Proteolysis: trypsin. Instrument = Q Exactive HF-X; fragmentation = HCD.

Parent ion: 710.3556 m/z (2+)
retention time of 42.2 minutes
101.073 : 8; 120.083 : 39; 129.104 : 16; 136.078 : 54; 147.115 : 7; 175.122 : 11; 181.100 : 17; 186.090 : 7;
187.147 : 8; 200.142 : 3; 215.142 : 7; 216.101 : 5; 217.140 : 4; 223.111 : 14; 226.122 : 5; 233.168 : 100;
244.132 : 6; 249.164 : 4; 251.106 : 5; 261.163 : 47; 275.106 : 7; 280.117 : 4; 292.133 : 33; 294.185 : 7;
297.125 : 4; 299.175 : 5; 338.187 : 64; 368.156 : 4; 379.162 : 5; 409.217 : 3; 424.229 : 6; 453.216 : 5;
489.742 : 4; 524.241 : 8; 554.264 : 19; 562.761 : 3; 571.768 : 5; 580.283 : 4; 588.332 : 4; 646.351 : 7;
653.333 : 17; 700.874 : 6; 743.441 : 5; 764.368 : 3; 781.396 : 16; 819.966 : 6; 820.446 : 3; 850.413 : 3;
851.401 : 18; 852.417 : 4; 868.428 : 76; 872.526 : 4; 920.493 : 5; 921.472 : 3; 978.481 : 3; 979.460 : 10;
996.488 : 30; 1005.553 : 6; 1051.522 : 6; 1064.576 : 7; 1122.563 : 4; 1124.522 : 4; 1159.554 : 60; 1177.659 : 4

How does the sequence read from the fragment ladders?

The precursor's neutral mass is 1418.697 Da, given m/z 710.3556 and charge 2+.

y series | from C-terminus | start H2O + H+ (19.018):
y1 175.122: +156.104 = R
y2 338.187: +163.065 = Y
y3 453.216: +115.029 = D
y4 554.264: +101.048 = T
y5 653.333: +99.069 = V
y6 781.396: +128.063 = Q
y7 868.428: +87.032 = S
y8 996.488: +128.060 = Q
y9 1159.554: +163.066 = Y
Last y -> MH+ (whole peptide): 260.15 = maybe F + L/I; order not shown

b-ion ladder, read starting at the N-terminus, from a single proton (1.007):
b2 261.163: +260.156 = maybe F + L/I; order not shown
b3 424.229: +163.066 = Y

Putting the steps together: {260.156}YQSQVTDYR. This is not a full sequence.

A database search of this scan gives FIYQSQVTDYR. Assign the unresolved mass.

The gap of 260.156 is FI, calculated 260.152.
Its calculated mass is 1418.683 Da, and the precursor gives 1418.697.

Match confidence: highly likely, 90%
Explained peaks: 101.073 -> imm. Q, 120.083 -> imm. F, 136.078 -> imm. Y, 175.122 -> y1, 216.101 -> internal QS, 233.168 -> a2, 261.163 -> b2, 292.133 -> internal YQ, 338.187 -> y2, 424.229 -> b3, 453.216 -> y3, 489.742 -> y8-H2O²⁺, 554.264 -> y4, 571.768 -> y9-NH3²⁺, 580.283 -> y9²⁺, 653.333 -> y5, 764.368 -> y6-NH3, 781.396 -> y6, 850.413 -> y7-H2O, 851.401 -> y7-NH3, 868.428 -> y7, 978.481 -> y8-H2O, 979.460 -> y8-NH3, 996.488 -> y8, 1159.554 -> y9